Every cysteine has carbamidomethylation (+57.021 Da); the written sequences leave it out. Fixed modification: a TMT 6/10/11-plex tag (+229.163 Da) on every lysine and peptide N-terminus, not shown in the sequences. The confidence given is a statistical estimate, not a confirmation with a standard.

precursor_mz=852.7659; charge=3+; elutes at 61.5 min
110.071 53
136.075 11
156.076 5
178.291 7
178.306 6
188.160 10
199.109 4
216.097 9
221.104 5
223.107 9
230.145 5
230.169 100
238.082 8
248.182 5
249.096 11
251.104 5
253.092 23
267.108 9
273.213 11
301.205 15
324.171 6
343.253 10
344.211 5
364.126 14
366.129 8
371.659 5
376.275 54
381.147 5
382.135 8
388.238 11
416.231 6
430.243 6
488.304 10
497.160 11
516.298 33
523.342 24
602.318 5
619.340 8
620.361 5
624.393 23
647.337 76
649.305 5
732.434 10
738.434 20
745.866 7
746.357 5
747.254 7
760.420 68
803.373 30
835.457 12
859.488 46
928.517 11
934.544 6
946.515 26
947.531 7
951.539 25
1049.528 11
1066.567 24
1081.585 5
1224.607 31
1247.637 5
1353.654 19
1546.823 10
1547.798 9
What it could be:
#1 ASQMIVSYDEHDVNNTFK (confidence 99%)
Mods: only the fixed ones
Formula: C106[13C]8H176N26[15N]2O36S
Intensity explained: 83%
Protein match: Rap1 GTPase-activating protein 2 (Rap1gap2, Q5SVL6)
Location: 225-242
Species: Mus musculus
Residues the ladder does not order: Y8-D9, V13-N14
Identified fragments: imm. H 110.07 | imm. Y 136.08 | int(SQ) 216.10 | int(SY-CO) 223.11 | tag ion 230.17 | int(EH-H2O) 249.10 | int(SY) 251.10 | int(HD) 253.09 | int(EH) 267.11 | a1 273.21 | b1 301.21 | int(DEH-H2O) 364.13 | int(SYD) 366.13 | y1 376.28 | int(DEH) 382.14 | b2 388.24 | a3 488.30 | int(DEHD) 497.16 | b3 516.30 | y2 523.34 | y8^2+ 602.32 | a4 619.34 | y3 624.39 | b4 647.34 | y4 738.43 | b11^2+ 745.87 | b5 760.42 | b12^2+ 803.37 | y5-NH3 835.46 | b6 859.49 | b7-H2O 928.52 | b7 946.52 | y6 951.54 | y7 1066.57 | b9 1224.61 | b10 1353.65

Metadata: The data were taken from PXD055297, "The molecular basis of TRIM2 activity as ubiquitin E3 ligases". The study covers Homo sapiens and Mus musculus. Conditions of this sample: method: TMT isobaric labelling, high pH reversed-phase fractionation, nanoLC-MS/MS DDA; fraction: fraction 11. Enzyme: trypsin. How were the ions fragmented? By HCD.